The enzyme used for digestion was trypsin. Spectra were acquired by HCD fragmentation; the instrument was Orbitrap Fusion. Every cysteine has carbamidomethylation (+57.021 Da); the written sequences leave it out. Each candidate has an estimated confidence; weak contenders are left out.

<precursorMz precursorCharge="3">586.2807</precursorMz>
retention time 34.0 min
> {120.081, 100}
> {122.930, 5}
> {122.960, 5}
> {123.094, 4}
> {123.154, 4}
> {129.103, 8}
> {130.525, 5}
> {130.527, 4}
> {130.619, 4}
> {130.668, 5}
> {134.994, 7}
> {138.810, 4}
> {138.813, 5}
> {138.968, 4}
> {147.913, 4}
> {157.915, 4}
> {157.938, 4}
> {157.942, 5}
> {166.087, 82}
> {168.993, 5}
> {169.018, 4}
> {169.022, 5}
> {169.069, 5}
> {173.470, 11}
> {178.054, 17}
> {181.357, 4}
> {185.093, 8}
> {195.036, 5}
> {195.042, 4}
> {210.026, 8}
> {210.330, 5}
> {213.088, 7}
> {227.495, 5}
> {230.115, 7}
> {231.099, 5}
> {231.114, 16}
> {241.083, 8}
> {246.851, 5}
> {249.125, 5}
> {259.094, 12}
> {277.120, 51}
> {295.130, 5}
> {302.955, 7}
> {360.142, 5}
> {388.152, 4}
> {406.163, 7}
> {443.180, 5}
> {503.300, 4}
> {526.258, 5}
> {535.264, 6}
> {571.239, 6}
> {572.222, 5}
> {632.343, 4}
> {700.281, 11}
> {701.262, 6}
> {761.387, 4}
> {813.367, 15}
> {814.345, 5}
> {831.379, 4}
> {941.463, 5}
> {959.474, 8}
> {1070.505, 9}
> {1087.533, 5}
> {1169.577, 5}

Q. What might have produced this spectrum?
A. {"QTTEEELKQVFEEF": "99%"}

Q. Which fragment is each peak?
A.
120.081 imm. F
166.087 y1
213.088 b2-NH3
230.115 b2
231.099 internal TE
241.083 internal EE-H2O
259.094 internal EE
277.120 y2-H2O
295.130 y2
360.142 internal TEE
406.163 y3-H2O
443.180 b4-NH3
503.300 internal KQVF
535.264 b9-H2O++
571.239 y4
572.222 b5-NH3
700.281 b6-H2O
701.262 b6-NH3
813.367 b7-H2O
814.345 b7-NH3
831.379 b7
941.463 b8-H2O
959.474 b8
1070.505 b9-NH3
1087.533 b9
1169.577 b10-NH3

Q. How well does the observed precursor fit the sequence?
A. Calc. m/z 586.2807, error 0.0 ppm.

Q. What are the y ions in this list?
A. y1, y2 and y4.

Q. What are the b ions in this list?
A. b2, b7, b8 and b9.

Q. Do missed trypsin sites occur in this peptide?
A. 1 left uncut: after K8.